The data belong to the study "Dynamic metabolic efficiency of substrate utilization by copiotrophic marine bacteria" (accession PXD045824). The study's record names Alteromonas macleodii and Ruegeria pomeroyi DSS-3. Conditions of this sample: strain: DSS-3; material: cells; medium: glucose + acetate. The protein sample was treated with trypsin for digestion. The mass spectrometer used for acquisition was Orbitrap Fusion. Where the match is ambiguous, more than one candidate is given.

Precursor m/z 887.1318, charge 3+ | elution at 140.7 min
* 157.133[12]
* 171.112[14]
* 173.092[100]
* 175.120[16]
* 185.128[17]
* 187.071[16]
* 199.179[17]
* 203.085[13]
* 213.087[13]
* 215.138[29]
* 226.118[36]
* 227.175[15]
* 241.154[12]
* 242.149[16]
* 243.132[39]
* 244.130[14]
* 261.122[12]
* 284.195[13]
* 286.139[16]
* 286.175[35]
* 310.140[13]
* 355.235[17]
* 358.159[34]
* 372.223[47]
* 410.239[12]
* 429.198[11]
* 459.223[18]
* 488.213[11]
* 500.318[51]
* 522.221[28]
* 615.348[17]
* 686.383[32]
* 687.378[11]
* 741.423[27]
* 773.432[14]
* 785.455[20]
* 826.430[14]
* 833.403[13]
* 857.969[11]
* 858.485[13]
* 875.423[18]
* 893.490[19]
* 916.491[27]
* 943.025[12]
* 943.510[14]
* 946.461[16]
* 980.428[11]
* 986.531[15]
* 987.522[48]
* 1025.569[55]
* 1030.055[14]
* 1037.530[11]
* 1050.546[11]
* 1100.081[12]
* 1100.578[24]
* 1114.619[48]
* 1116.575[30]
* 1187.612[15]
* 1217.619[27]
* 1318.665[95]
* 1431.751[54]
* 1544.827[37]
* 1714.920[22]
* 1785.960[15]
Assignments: 372.223 is y3, 500.318 is y4, 615.348 is y5, 686.383 is y6, 785.455 is y7, 916.491 is y8, 987.522 is y9, 1116.575 is y10, 1217.619 is y11, 1318.665 is y12, 1431.751 is y13, 1544.827 is y14, 1714.920 is y16, 857.969 is y16 2+, 1785.960 is y17, 893.490 is y17 2+, 943.025 is y18 2+, 986.531 is y19 2+, 1030.055 is y20 2+, 1187.612 is y23 2+, 173.092 is b2, 286.175 is b3, 242.149 is y4-NH3 2+, 157.133 is AL-CO internal, 171.112 is VA internal, 185.128 is AL internal, 187.071 is DA internal, 199.179 is LL-CO internal, 203.085 is AM internal, 215.138 is IT internal, 226.118 is PQ internal, 227.175 is LL internal, 243.132 is LE internal, 244.130 is DK internal, 284.195 is GLL internal, 286.139 is VAD internal, 355.235 is AGLL internal, 358.159 is LED internal, 429.198 is ALED internal
Match: TALEDASSVAGLLITTEAMVADKPQK
Assignment confidence: very strong, 99%
Calculated mass: 2658.3786 Da | Cleavages seen: 19 of 25 | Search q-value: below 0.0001 | Protein: Chaperonin GroEL (groEL, Q5LV15) | Location: 503-528 | Species: Ruegeria pomeroyi | Precursor neutral mass: 2658.374 Da